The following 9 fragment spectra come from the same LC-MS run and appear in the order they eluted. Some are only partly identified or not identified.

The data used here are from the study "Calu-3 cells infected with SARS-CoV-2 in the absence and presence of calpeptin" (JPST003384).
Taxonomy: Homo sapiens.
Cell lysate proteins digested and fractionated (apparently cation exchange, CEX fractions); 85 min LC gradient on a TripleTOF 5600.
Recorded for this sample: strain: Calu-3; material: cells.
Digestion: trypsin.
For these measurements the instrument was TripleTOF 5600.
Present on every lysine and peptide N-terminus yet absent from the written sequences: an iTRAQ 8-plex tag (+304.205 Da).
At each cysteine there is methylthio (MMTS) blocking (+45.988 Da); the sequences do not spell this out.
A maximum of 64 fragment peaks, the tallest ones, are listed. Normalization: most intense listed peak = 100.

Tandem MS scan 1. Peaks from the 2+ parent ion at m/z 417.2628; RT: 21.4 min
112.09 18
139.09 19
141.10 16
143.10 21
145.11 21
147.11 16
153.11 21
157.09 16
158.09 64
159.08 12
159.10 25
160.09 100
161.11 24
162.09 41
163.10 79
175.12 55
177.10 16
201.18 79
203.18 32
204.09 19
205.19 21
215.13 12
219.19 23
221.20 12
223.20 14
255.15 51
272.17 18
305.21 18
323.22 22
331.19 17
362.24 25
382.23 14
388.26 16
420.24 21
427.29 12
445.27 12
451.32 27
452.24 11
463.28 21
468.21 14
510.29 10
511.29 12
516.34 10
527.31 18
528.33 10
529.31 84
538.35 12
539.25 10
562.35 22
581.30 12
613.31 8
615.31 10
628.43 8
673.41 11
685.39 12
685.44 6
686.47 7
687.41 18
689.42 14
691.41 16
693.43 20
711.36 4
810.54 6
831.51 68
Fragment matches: none made
ID: unknown

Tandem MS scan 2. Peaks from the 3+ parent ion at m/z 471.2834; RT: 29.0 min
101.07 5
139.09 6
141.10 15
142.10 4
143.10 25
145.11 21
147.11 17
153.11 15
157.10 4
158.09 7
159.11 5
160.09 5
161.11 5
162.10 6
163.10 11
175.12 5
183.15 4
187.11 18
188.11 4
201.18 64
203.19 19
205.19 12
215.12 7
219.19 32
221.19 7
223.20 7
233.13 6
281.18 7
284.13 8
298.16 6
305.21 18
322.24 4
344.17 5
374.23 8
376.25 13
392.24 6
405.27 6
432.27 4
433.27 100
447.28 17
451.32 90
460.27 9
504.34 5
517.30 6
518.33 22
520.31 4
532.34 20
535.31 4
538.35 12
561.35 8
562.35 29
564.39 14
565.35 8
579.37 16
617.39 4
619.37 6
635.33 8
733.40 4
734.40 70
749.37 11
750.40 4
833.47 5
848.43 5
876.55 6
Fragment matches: 101.07 -> imm. Q, 405.27 -> a1, 433.27 -> b1, 451.32 -> y1, 504.34 -> a2, 532.34 -> b2, 562.35 -> y2-NH3, 579.37 -> y2, 619.37 -> b3, 734.40 -> b4, 833.47 -> b5
ID: QVSDVQK [90%]
Formula: C47[13C]14H106N16[15N]2O19
Precursor error: -0.6 ppm
Protein: Transcription intermediary factor 1-beta (TRIM28, Q13263)
Residues: 283-289
Species: Homo sapiens

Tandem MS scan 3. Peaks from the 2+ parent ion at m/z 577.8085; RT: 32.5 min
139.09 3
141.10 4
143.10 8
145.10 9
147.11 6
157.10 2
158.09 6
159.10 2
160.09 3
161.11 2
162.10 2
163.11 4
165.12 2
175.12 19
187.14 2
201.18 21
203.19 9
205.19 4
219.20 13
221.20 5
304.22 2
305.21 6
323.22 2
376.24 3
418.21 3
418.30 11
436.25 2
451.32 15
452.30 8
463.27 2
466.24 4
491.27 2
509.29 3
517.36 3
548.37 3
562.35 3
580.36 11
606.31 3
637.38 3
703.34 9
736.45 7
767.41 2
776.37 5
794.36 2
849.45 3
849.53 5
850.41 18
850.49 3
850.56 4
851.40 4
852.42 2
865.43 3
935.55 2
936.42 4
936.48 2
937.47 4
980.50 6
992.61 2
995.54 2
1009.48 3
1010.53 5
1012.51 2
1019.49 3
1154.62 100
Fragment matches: none made
ID: unassigned

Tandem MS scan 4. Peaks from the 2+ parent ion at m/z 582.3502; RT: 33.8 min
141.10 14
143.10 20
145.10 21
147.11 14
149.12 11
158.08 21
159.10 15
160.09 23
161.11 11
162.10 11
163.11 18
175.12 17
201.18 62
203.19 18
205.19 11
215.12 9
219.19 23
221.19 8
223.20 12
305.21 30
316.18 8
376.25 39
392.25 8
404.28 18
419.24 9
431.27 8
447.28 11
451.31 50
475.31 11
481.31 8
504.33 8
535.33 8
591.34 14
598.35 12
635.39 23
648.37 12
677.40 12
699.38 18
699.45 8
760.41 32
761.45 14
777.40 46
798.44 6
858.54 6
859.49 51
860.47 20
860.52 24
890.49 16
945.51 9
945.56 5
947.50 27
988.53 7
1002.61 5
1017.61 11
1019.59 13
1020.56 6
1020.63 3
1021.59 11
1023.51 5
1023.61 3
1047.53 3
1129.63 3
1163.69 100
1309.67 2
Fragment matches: none made
ID: no peptide assigned

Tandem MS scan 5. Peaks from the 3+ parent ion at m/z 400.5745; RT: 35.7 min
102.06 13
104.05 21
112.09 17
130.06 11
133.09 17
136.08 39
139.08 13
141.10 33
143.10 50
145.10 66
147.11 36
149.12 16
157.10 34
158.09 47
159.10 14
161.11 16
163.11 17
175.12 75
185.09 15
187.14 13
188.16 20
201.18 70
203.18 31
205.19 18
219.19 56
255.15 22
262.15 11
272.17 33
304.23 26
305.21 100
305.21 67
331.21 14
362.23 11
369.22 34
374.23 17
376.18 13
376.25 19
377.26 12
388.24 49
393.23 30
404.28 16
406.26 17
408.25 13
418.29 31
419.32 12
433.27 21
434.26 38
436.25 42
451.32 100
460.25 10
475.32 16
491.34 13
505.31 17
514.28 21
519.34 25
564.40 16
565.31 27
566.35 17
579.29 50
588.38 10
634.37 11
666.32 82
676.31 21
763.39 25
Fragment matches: none made
ID: unassigned

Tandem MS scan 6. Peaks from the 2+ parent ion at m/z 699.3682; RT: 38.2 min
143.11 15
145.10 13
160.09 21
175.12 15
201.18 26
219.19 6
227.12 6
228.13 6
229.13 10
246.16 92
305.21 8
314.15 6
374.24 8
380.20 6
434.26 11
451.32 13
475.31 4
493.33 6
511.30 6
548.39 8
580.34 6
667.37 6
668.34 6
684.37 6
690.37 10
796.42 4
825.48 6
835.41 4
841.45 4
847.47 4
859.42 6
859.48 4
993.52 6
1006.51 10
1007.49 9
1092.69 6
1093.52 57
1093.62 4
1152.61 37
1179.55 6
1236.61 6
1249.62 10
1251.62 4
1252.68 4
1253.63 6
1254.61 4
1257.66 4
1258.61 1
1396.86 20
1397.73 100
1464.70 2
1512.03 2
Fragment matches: none made
ID: none found

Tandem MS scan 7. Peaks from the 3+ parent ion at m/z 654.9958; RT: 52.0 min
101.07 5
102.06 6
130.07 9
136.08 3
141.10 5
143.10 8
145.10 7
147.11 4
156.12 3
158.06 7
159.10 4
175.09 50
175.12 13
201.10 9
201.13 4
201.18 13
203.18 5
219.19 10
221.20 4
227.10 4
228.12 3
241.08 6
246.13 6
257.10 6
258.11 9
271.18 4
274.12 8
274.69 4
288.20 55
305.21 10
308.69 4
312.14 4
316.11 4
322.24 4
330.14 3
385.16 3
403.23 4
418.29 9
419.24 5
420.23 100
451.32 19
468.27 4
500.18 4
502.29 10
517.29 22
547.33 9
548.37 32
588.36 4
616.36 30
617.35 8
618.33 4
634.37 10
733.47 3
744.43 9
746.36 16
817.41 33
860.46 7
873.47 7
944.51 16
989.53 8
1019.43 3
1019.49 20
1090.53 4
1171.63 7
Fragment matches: none made
ID: unknown

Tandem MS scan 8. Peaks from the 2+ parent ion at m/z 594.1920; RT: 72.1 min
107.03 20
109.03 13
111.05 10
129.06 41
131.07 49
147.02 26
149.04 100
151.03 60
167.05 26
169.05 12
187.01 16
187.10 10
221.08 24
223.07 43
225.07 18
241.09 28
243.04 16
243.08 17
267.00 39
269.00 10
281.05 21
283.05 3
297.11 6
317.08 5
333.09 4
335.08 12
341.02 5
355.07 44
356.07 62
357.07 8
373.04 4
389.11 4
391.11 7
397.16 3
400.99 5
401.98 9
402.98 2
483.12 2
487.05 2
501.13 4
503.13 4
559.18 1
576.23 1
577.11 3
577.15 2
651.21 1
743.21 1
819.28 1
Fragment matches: none made
ID: none found

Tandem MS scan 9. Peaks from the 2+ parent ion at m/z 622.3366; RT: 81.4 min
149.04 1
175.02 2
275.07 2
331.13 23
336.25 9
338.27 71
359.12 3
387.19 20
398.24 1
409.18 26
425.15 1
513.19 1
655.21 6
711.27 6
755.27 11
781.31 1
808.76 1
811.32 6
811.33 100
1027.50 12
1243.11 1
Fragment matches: none made
ID: no peptide assigned